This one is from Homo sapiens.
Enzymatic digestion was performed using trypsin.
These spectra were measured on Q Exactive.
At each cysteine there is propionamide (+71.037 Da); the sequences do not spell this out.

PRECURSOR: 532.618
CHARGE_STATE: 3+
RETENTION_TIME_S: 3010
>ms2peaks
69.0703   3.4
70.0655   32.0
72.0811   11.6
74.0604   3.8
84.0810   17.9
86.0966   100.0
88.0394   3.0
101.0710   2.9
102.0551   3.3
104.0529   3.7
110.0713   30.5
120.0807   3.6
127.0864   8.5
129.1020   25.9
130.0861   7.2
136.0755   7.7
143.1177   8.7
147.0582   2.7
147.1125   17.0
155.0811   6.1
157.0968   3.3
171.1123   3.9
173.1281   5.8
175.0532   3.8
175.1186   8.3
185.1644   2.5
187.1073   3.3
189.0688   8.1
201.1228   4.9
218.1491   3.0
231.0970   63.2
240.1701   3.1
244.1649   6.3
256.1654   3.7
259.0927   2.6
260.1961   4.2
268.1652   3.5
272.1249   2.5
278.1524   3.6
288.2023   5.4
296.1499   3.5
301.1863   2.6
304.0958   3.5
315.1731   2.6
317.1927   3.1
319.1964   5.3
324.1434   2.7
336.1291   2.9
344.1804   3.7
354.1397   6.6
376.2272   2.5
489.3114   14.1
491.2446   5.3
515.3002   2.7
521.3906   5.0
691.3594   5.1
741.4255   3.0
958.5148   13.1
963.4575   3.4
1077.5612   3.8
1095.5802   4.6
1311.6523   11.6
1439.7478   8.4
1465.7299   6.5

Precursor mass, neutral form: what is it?
That works out to 1594.832 Da: (m/z − 1.00728) × 3.

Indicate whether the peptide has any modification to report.
Reportable modification: yes; carbamylation on the N-terminus.

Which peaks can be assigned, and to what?
86.0966 → imm. L/I
70.0655 → imm. P
110.0713 → imm. H
129.1020 → a1
84.0810 → imm. K-NH3
147.1125 → y1
958.5148 → y10
1311.6523 → y13
143.1177 → int GL-CO
127.0864 → int PG-CO
1439.7478 → y14
130.0861 → y1-NH3
354.1397 → int SEH
155.0811 → int PG
319.1964 → y3
491.2446 → y5
691.3594 → y7
201.1228 → y2-NH3
1095.5802 → y11
171.1123 → int GL
1077.5612 → y11-H2O
74.0604 → y1++
268.1652 → b2-NH3
102.0551 → imm. E
157.0968 → b1
218.1491 → y2
88.0394 → imm. D
336.1291 → int SEH-H2O
301.1863 → y3-H2O

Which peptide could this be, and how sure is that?
[Carbamyl]-IKSEHPGLSIGDTAK
Chance of being right: 85%

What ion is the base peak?
Identity of m/z 86.0966: imm. L/I - the immonium ion of leucine or isoleucine.

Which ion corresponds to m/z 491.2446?
The identity of the m/z 491.2446 peak is y5: the last 5 residues (GDTAK), charge 1+.

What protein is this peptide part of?
High mobility group protein B2 (HMGB2, P26583), residues 113 to 127.

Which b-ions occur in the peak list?
b1.